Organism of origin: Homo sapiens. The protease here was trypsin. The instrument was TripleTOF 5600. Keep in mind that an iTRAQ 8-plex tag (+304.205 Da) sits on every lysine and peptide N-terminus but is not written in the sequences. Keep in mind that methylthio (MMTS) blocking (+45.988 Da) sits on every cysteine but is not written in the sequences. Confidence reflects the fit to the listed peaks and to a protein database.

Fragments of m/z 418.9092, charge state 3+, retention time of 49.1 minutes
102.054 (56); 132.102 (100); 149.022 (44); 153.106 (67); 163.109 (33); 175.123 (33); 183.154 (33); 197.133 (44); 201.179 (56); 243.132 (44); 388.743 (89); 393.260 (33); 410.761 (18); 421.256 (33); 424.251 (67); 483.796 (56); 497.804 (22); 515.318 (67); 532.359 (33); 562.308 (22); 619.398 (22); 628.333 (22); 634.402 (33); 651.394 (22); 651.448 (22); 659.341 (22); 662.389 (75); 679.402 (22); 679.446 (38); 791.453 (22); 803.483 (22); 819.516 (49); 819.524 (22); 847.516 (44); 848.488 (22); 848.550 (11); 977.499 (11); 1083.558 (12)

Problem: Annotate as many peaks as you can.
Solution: {"y1": 132.102, "b2": 532.359, "b4^2": 388.743, "b5": 847.516, "b5^2": 424.251, "b7^2": 562.308, "y2-H2O": 243.132, "b2-NH3": 515.318, "b3-NH3": 662.389, "a5": 819.516, "immonium E": 102.054}

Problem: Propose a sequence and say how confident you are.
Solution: ARFPAFEL (95%)